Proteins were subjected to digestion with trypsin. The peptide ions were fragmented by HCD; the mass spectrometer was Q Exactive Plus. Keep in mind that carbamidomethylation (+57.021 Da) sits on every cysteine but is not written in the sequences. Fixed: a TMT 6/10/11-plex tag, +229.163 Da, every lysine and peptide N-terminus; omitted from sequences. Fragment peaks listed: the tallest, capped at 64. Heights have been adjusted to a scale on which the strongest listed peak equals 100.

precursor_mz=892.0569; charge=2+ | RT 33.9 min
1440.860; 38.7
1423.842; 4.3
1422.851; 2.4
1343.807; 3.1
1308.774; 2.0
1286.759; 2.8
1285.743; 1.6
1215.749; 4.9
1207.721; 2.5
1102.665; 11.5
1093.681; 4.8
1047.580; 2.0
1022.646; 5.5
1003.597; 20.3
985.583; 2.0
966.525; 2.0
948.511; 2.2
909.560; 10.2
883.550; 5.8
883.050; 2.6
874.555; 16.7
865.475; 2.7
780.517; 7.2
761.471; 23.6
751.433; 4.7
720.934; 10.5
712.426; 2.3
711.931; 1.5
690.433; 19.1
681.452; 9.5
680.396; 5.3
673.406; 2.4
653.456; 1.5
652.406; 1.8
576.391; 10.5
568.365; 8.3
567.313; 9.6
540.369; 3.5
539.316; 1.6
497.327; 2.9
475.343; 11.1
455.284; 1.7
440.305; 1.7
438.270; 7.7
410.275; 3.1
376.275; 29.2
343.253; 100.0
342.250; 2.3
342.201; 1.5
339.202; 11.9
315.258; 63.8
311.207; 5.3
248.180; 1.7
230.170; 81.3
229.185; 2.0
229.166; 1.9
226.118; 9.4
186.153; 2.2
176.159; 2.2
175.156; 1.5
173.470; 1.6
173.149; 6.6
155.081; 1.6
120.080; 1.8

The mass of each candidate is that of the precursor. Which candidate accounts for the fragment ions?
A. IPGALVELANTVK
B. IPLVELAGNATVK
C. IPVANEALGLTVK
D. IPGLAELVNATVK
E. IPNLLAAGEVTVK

It's A: IPGALVELANTVK. Matched fragment ions of the b and y series: 23 for A, 12 for B, 10 for C, 15 for D and 12 for E.

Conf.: 0.99
Peak labels: {"155.08": "PG internal", "226.12": "PGA internal", "230.17": "intact tag", "315.26": "a1", "339.20": "PGAL internal", "342.20": "LVE internal", "343.25": "b1", "376.28": "y1", "438.27": "PGALV internal", "440.31": "b2", "455.28": "LVEL internal", "475.34": "y2", "497.33": "b3", "540.37": "a4", "567.31": "PGALVE internal", "568.37": "b4", "576.39": "y3", "653.46": "a5", "673.41": "y4-NH3", "681.45": "b5", "690.43": "y4", "711.93": "y12-H2O++", "712.43": "y12-NH3++", "720.93": "y12++", "761.47": "y5", "780.52": "b6", "874.56": "y6", "883.05": "precursor-H2O++", "883.55": "precursor-NH3++", "909.56": "b7", "985.58": "y7-H2O", "1003.60": "y7", "1022.65": "b8", "1093.68": "b9", "1102.67": "y8", "1207.72": "b10", "1215.75": "y9", "1308.77": "b11", "1343.81": "y11", "1422.85": "y12-H2O", "1423.84": "y12-NH3", "1440.86": "y12"}